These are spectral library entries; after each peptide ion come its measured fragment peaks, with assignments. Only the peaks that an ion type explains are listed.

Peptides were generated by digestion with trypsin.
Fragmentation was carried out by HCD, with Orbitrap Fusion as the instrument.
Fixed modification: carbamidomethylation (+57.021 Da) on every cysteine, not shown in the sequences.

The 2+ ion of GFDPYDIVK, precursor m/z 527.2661
120.081 96 immonium F
129.102 27 y1-H2O
130.086 13 y1-NH3
136.076 42 immonium Y
147.113 30 y1
177.102 100 a2
205.097 27 b2
320.124 15 b3
367.708 18 y6++
376.150 14 int DPY
489.234 11 int PYDI
491.177 8 int DPYD
637.352 9 y5
734.407 57 y6
849.435 24 y7
Match probability: 99%

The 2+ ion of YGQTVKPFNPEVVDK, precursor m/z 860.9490
147.112 94 y1
244.129 48 y2-H2O
262.139 68 y2
326.171 27 int PEV
349.151 52 b3
361.207 50 y3
432.188 55 b4-H2O
450.198 37 b4
531.255 51 b5-H2O
686.371 36 y6
1044.534 100 y9
1172.626 50 y10
Match probability: 99%

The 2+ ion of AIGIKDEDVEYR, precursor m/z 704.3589
136.075 41 immonium Y
157.133 100 a2
175.119 63 y1
185.128 38 b2
242.150 100 b3
338.182 86 y2
527.247 37 y8++
566.294 49 y4
612.299 40 y10++
681.321 18 y5
695.353 17 p-H2O++
810.363 41 y6
925.391 84 y7
1053.484 82 y8
1223.593 41 y10
Match probability: 99%

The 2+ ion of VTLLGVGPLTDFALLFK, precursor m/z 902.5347
147.112 17 y1
173.128 8 a2
183.112 24 b2-H2O
183.149 13 int PL-CO
187.144 14 int TL-CO
197.128 9 int TL-H2O
199.180 16 int LL-CO
201.123 26 b2
211.143 8 int PL
215.139 14 int TL
227.175 19 int LL
270.181 10 int LGV
284.196 14 int LLG
294.181 16 y2
296.196 100 b3-H2O
312.190 9 int PLT
314.207 12 b3
367.234 9 int VGPL
369.212 9 int GPLT
385.244 12 int TLLG
407.265 14 y3
456.318 10 a5
466.302 16 b5-H2O
484.314 8 b5
520.351 18 y4
591.383 10 y5
738.452 18 y6
1164.663 31 y10
1221.685 60 y11
1377.776 29 y13
1378.778 30 y13 13C
Match probability: 99%